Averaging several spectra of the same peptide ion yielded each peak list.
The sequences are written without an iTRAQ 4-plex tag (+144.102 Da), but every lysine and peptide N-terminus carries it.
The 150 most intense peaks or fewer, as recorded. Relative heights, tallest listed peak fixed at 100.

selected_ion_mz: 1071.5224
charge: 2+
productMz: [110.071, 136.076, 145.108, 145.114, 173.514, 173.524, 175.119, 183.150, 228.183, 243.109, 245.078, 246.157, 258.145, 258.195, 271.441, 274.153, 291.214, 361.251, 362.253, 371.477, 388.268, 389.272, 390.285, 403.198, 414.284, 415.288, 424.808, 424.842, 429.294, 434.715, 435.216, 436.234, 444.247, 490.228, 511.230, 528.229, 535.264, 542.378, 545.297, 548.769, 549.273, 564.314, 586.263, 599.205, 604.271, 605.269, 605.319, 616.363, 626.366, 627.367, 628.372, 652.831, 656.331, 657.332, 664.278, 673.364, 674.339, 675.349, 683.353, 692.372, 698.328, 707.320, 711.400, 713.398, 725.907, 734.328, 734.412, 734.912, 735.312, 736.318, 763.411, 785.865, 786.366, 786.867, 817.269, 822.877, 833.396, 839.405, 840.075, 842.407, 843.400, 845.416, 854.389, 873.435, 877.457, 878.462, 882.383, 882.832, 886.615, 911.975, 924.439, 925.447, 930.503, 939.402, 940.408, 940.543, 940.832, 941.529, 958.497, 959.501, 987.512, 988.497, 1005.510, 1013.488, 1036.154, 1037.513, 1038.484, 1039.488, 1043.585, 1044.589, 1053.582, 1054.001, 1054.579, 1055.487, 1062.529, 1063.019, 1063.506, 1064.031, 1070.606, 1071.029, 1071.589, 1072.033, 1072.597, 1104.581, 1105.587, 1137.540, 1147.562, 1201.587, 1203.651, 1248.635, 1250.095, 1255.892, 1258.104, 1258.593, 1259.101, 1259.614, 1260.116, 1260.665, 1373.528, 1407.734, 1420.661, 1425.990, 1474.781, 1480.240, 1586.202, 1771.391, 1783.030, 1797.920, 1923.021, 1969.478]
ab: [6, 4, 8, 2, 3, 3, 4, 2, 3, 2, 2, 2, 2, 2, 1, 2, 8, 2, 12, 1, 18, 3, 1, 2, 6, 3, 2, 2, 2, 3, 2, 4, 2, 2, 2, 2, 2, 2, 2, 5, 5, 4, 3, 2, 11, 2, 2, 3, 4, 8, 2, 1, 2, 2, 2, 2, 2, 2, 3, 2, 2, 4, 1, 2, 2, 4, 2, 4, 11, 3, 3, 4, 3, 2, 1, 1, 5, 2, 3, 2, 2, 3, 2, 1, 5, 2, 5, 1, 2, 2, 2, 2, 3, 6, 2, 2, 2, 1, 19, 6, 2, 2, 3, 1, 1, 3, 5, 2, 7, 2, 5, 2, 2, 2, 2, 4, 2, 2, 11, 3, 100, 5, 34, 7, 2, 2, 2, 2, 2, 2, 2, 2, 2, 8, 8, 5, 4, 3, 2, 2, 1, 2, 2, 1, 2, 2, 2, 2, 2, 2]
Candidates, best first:
#1 EESNMFGVVQNAQSDAK (prob. 99%)
Modifications: only the fixed ones
Molecular formula: C84[13C]6H144N24[15N]2O32S
Monoisotopic mass: 2141.0303 Da
Share of listed intensity explained: 21%
Peak labels: 291.214 y1+, 362.253 y2+, 564.314 y4+, 692.372 y5+, 763.411 y6+, 877.457 y7+, 1005.510 y8+, 1104.581 y9+, 1203.651 y10+, 1260.665 y11+, 1407.734 y12+, 274.153 b1+, 403.198 b2+, 490.228 b3+, 604.271 b4+, 735.312 b5+, 882.383 b6+, 939.402 b7+, 1137.540 b9+, 586.263 b4-H2O+, 246.157 a1+, 707.320 a5+, 854.389 a6+, 1062.529 precursor-H2O++, 1063.019 precursor-NH3++, 145.108 cleaved tag, 605.269 b4+ M+1, 736.318 b5+ M+1, 878.462 y7+ M+1, 940.408 b7+ M+1, 1063.506 precursor-NH3++ M+1, 1105.587 y9+ M+1

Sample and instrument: Source species: Plasmodium falciparum. Which fragmentation method? HCD.